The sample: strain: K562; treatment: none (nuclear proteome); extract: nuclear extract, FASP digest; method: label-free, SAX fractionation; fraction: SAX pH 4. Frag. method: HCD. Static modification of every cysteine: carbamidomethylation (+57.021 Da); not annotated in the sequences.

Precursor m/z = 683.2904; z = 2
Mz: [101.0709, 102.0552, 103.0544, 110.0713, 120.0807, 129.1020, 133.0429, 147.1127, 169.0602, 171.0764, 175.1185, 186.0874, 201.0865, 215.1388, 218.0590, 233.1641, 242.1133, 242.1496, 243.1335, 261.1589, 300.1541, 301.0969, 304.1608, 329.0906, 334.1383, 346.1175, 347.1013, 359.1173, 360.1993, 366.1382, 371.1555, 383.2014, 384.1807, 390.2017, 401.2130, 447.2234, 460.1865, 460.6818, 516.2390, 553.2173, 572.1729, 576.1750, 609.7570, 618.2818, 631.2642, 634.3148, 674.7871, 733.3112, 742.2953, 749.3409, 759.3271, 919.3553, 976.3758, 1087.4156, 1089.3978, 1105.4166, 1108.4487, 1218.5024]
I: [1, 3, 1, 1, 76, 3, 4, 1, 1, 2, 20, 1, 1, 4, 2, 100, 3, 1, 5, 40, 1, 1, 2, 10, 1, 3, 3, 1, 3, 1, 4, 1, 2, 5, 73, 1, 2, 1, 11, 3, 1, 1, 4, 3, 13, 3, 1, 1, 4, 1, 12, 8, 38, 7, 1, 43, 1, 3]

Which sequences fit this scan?
FLEGCQDDPER
Conf.: near certain

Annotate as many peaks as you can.
233.16: a2+, 120.08: imm(F), 401.21: y3+, 1105.42: y9+, 261.16: b2+, 976.38: y8+, 175.12: y1+, 631.26: y5+, 759.33: y6+, 516.24: y4+, 329.09: int. EGC-H2O, 919.36: y7+, 1087.42: y9-H2O+, 243.13: int. LE, 390.20: b3+, 215.14: int. LE-CO, 609.76: y10++, 133.04: imm(C(cam)), 742.30: y6-NH3+, 346.12: int. GCQ, 102.06: imm(E), 553.22: y9++, 1218.50: y10+, 347.10: int. EGC, 218.06: int. GC, 460.19: int. LEGC, 304.16: y2+, 300.15: int. LEG, 383.20: y3-H2O+, 447.22: b4+, 101.07: imm(Q), 359.12: int. QDD

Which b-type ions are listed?
b2, b3 and b4.